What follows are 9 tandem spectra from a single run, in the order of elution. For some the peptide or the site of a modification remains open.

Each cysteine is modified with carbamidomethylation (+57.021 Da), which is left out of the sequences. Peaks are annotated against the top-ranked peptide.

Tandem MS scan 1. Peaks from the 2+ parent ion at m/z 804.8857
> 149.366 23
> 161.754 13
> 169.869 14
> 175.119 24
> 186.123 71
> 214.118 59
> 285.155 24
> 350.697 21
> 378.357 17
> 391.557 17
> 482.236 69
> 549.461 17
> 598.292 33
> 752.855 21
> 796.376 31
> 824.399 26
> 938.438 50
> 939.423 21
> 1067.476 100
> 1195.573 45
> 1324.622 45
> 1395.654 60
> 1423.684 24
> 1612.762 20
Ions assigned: none
Peptide call: no confident match

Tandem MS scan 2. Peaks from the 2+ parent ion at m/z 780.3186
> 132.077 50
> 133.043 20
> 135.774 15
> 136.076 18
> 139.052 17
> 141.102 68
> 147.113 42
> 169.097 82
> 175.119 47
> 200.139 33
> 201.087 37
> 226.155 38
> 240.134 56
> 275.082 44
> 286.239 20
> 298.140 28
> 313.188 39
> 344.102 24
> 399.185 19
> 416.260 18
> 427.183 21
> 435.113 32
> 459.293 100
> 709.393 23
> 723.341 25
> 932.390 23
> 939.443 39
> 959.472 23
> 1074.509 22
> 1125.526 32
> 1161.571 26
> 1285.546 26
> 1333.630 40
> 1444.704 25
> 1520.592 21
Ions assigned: none
Peptide call: no reliable match

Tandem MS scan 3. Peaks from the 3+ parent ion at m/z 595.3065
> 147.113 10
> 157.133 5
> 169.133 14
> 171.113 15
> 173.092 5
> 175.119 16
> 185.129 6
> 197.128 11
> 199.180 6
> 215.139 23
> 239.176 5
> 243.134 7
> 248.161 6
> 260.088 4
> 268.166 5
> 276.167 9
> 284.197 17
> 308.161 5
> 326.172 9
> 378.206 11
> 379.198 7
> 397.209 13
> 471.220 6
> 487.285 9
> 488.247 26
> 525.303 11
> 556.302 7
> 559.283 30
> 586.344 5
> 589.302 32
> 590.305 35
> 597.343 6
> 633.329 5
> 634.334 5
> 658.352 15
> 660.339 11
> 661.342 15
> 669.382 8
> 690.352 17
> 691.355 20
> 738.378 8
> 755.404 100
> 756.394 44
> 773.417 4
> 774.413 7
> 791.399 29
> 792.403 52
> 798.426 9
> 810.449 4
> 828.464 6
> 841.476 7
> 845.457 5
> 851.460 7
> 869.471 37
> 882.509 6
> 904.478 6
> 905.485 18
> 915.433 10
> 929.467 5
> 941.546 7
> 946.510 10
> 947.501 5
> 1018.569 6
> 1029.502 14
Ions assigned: none
Peptide call: none found

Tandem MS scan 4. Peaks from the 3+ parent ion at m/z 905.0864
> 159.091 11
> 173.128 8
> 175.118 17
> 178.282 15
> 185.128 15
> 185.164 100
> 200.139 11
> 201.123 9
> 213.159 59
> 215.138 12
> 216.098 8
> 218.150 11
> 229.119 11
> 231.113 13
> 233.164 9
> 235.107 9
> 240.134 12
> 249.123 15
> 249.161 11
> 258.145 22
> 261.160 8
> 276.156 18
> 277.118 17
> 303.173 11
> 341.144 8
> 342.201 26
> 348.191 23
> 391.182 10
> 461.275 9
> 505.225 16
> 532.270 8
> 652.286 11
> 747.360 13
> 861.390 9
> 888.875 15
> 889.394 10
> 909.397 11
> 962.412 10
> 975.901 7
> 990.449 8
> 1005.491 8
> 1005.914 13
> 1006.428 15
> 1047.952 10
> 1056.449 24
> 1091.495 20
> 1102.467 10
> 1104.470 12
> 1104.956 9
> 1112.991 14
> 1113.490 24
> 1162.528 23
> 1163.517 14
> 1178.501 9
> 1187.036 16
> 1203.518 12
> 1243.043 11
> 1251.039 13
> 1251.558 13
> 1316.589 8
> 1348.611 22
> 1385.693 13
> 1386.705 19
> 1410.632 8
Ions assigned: 276.156 is y2 +EK, 391.182 is y3 +D, 505.225 is y4 +N, 652.286 is y5 +F, 909.397 is y7 +EQ, 888.875 is y14(2+), 962.412 is y15(2+) +F, 1005.914 is y16(2+) +S, 1056.449 is y17(2+) +T, 1112.991 is y18(2+) +L, 1251.039 is y20(2+) +EF, 213.159 is b2 +LV, 342.201 is b3 +E, 258.145 is y2-H2O, 1104.470 is y18-NH3(2+), 185.164 is a2, 201.123 is VE-CO internal, 215.138 is LT internal, 229.119 is VE internal, 233.164 is FL-CO internal, 235.107 is SF internal, 249.123 is EF-CO internal, 261.160 is FL internal, 277.118 is EF internal, 1113.490 is y18(2+) 13C
Peptide call: LVEFLTSFHNDRTEDEQFNDEK
Confidence: almost certain
Modified residues: none; Bonds covered: 12 of 21; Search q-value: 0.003

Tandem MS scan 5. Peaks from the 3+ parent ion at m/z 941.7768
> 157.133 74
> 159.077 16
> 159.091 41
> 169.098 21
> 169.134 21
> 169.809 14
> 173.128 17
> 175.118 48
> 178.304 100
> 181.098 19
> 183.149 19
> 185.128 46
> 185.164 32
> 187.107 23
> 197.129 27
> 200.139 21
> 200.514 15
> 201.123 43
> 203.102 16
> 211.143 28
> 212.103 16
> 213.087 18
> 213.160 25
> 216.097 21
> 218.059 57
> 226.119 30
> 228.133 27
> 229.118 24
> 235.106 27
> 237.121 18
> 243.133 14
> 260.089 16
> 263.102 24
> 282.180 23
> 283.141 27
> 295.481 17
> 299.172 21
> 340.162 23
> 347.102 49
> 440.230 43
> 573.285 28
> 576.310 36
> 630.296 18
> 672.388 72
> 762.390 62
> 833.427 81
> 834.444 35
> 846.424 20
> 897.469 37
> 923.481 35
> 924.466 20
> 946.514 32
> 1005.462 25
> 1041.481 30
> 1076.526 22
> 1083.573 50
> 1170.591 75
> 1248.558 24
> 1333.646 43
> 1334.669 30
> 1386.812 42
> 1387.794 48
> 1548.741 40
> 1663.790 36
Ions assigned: none
Peptide call: no peptide assigned

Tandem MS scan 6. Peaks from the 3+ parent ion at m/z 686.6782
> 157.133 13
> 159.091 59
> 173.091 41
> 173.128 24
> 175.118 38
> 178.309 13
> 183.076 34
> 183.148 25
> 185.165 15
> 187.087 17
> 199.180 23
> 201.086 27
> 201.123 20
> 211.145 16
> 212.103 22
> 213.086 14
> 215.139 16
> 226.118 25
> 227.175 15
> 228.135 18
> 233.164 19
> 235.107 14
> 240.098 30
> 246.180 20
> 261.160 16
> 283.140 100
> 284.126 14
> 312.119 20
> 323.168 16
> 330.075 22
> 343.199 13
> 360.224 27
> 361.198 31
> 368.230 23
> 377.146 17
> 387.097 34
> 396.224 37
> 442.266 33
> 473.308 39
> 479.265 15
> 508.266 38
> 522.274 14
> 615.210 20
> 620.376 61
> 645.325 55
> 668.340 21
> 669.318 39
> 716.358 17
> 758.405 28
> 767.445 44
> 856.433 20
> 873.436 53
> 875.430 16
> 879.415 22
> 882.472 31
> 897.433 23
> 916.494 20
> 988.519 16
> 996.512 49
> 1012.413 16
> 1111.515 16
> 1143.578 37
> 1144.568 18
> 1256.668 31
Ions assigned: 246.180 is y2 +VK, 360.224 is y3 +N, 473.308 is y4 +L, 620.376 is y5 +F, 767.445 is y6 +F, 882.472 is y7 +D, 996.512 is y8 +N, 1143.578 is y9 +F, 1256.668 is y10 +L, 201.086 is b2 +EA, 343.199 is y3-NH3, 856.433 is y14-NH3(2+), 183.076 is b2-H2O, 312.119 is b3-H2O, 897.433 is b8-H2O, 173.091 is a2, 377.146 is FND internal, 522.274 is FFLN internal
Peptide call: EAEQTDKLFNDFFLNVK
Confidence: almost certain
Modified residues: none; Bonds covered: 10 of 16; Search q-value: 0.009

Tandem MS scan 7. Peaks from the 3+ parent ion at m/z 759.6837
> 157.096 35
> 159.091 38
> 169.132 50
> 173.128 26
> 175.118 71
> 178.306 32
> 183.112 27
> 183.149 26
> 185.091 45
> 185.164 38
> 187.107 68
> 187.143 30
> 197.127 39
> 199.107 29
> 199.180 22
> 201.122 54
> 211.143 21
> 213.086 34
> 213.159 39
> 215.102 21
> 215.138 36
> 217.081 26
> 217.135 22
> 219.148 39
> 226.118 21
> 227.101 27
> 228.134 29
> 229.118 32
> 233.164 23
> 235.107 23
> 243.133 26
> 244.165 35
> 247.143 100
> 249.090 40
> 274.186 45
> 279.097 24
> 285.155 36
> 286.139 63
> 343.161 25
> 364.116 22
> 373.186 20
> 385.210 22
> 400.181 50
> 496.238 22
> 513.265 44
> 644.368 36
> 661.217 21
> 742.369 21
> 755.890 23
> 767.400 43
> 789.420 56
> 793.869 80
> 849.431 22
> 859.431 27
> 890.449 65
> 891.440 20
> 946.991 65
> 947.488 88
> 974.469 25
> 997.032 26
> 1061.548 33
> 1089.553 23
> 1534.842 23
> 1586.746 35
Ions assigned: none
Peptide call: no confident match

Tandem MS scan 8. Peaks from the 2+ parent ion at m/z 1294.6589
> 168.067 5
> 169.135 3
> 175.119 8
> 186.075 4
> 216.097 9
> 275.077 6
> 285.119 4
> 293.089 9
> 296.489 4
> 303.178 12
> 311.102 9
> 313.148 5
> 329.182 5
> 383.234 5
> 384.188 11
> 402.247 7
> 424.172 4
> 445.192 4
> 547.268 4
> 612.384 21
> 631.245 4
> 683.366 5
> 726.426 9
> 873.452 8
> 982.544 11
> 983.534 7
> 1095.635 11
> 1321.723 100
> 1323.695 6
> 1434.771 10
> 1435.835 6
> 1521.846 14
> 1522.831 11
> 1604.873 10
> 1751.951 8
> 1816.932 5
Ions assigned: none
Peptide call: unidentified

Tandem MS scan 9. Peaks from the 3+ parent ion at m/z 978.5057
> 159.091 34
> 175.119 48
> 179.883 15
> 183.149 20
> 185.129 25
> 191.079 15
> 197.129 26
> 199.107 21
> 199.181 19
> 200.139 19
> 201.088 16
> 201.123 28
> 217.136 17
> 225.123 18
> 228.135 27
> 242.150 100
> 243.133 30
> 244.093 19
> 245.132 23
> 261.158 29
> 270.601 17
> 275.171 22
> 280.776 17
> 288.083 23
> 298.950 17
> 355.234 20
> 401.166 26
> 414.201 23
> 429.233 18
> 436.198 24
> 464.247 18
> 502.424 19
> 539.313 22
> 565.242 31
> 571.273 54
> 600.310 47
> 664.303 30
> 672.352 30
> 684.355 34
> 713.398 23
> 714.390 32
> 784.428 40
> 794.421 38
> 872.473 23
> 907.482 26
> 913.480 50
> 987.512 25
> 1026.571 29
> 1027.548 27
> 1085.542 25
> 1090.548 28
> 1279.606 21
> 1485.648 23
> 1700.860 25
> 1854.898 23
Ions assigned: none
Peptide call: unassigned

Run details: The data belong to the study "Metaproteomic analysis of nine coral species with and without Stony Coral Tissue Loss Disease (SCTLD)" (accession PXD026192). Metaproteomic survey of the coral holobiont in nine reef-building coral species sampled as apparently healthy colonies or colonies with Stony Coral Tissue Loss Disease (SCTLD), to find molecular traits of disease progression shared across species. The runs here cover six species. Recorded for this sample: organism: Meandrina meandrites; material: coral nubbin (tissue with skeleton). The sample was digested using trypsin. The instrument in this experiment was Orbitrap Fusion Lumos.